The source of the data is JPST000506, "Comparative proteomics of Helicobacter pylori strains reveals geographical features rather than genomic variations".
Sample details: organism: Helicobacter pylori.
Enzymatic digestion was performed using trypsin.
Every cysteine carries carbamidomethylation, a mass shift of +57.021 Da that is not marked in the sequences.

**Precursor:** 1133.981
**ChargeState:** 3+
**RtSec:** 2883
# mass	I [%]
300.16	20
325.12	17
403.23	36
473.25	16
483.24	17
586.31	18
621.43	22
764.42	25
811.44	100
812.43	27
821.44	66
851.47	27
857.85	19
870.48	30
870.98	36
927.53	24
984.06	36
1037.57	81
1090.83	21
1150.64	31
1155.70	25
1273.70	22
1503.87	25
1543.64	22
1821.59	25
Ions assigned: 403.23: y4 | 764.42: y7 +TFI | 851.47: y8 +S | 1037.57: y10 +SV | 1150.64: y11 +L | 812.43: b8 | 821.44: b15^2 | 870.98: b16^2 +V | 927.53: b17^2 +L | 984.06: b18^2 +L
Proposed sequence: RGDGLN[Deamidated]VVPFIDIMLVLLAIVLSVSTFIAQGK
Confidence: 0.55